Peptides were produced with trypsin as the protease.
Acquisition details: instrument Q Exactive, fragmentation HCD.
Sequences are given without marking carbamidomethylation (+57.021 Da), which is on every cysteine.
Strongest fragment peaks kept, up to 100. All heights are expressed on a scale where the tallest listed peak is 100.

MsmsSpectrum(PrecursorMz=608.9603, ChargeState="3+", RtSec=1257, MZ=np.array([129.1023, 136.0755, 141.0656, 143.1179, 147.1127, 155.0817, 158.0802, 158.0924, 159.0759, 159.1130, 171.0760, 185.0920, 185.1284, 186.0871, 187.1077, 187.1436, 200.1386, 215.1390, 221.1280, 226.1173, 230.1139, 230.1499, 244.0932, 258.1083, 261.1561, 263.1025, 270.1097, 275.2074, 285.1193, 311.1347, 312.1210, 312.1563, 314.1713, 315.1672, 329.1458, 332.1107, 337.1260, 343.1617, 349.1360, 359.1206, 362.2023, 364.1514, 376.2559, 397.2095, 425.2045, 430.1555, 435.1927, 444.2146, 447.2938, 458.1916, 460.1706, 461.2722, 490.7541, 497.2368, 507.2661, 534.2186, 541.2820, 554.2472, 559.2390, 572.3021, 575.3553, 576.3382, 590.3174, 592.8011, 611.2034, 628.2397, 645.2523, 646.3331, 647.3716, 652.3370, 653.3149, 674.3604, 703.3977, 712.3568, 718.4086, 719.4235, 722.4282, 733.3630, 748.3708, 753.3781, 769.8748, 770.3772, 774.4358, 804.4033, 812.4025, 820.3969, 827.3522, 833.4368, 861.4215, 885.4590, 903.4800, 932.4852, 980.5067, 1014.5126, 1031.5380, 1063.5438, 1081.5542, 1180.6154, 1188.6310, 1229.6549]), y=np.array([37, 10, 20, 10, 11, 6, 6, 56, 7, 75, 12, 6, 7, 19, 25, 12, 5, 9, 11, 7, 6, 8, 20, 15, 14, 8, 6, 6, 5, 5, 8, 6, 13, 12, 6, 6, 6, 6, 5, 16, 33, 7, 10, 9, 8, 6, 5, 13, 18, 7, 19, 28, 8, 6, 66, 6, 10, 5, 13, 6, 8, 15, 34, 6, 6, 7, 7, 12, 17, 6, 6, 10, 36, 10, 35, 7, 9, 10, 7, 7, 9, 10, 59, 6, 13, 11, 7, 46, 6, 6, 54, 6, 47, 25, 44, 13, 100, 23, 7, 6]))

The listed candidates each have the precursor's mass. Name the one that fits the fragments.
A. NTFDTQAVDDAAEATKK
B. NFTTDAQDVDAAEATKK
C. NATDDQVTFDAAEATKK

Choice C, NATDDQVTFDAAEATKK. How many b and y ions does each candidate match? 8 for A, 8 for B and 18 for C.

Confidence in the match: 0.99
What each peak is: 129.1023 (y1-H2O), 147.1127 (y1), 158.0924 (a2), 186.0871 (b2), 258.1083 (int DAA), 270.1097 (b3-NH3), 275.2074 (y2), 332.1107 (int TDD), 343.1617 (int DQV), 359.1206 (int DDQ), 364.1514 (int TFD), 376.2559 (y3), 447.2938 (y4), 458.1916 (int DDQV), 460.1706 (int TDDQ), 490.7541 (y9++), 541.2820 (y10++), 576.3382 (y5), 645.2523 (b6), 646.3331 (y12-NH3++), 647.3716 (y6), 712.3568 (y13++), 718.4086 (y7), 769.8748 (y14++), 770.3772 (y14++ isotope), 820.3969 (y15++), 827.3522 (b8-H2O), 833.4368 (y8), 980.5067 (y9), 1063.5438 (y10-H2O), 1081.5542 (y10), 1180.6154 (y11)
Probably mixed in: SVQEALEVTNK (2+), giving 187.1077 (b2), 261.1561 (y2), 315.1672 (b3), 362.2023 (y3), 461.2722 (y4), 590.3174 (y5), 703.3977 (y6), 774.4358 (y7), 903.4800 (y8), 1031.5380 (y9)